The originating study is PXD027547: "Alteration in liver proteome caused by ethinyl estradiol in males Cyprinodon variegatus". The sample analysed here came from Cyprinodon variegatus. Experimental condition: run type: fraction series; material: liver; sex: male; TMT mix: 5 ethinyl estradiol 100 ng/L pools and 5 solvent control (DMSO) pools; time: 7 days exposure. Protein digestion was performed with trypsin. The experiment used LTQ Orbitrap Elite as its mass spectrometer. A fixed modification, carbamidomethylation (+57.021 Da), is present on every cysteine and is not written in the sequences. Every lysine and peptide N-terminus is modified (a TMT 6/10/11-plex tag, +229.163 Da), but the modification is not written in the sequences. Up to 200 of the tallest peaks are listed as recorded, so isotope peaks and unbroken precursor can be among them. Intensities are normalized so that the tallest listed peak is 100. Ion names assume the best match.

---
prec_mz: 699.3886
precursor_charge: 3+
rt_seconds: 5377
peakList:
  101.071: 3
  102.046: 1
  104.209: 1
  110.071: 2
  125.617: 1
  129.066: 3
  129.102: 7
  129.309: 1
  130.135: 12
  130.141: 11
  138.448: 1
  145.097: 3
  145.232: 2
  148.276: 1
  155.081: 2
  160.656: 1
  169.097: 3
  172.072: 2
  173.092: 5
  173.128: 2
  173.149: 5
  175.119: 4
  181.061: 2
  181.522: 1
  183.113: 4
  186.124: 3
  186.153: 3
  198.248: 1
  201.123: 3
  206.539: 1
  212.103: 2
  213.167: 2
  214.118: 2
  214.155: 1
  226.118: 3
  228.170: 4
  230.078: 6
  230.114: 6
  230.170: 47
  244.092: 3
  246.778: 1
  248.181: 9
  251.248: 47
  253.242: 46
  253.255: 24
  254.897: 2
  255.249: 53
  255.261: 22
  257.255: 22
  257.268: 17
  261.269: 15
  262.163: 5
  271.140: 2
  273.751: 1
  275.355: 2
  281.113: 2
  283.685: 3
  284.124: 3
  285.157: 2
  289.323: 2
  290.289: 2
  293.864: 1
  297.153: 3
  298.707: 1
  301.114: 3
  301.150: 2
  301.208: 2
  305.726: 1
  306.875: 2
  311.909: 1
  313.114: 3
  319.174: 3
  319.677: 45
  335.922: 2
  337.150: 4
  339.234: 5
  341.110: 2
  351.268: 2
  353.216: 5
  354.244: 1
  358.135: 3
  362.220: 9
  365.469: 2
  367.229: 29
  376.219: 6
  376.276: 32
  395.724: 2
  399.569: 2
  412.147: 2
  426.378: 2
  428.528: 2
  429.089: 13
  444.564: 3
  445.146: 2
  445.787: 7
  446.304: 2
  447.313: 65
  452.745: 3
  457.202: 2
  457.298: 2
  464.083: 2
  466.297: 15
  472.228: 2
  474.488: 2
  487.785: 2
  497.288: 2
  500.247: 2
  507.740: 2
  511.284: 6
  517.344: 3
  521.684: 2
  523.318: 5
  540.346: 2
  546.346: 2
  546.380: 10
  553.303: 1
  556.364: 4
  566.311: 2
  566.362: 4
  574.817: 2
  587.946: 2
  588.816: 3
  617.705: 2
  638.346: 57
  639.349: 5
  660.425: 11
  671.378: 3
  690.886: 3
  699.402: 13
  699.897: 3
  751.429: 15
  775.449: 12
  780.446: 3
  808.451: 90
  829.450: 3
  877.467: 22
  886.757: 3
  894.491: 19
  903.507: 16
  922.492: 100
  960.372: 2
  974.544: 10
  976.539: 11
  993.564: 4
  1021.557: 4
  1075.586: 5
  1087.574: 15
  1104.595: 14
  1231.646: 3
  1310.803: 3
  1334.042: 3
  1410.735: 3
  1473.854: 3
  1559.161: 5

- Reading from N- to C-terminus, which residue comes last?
  It is lysine (K).

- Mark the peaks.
  922.492 (b7), 808.451 (b6), 447.313 (y2), 638.346 (b4), 230.170 (cleaved tag), 319.677 (b4^2), 376.276 (y1), 367.229 (b1), 903.507 (y7), 466.297 (b2), 751.429 (b5), 1104.595 (b9-H2O), 130.135 (tag reporter), 775.449 (y5), 130.141 (tag reporter), 660.425 (y4), 974.544 (y8), 546.380 (y3), 376.219 (b5^2), 230.114 (internal TAG), 511.284 (b8^2), 230.078 (internal DN), 523.318 (b3), 639.349 (b4 isotope), 1075.586 (y9), 262.163 (b3^2), 173.092 (internal TA), 339.234 (a1), 1021.557 (b8), 993.564 (a8), 183.113 (internal VT-H2O), 588.816 (b10-NH3^2), 358.135 (internal GADN), 186.124 (internal NV-CO), 129.066 (internal AG), 301.114 (internal ADN), 101.071 (internal AG-CO), 145.097 (internal TA-CO), 201.123 (internal VT), 452.745 (b7-H2O^2), 244.092 (internal GAD), 110.071 (imm H), 214.118 (internal NV), 155.081 (internal TA-H2O), 301.150 (internal TAGA), 173.128 (internal VT-CO), 395.724 (b6-H2O^2), 172.072 (internal GN), 285.157 (internal LGN), 212.103 (internal TAG-H2O), 271.140 (internal GNV)

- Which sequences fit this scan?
  HVGDLGNVTAGADNVAK (0.99)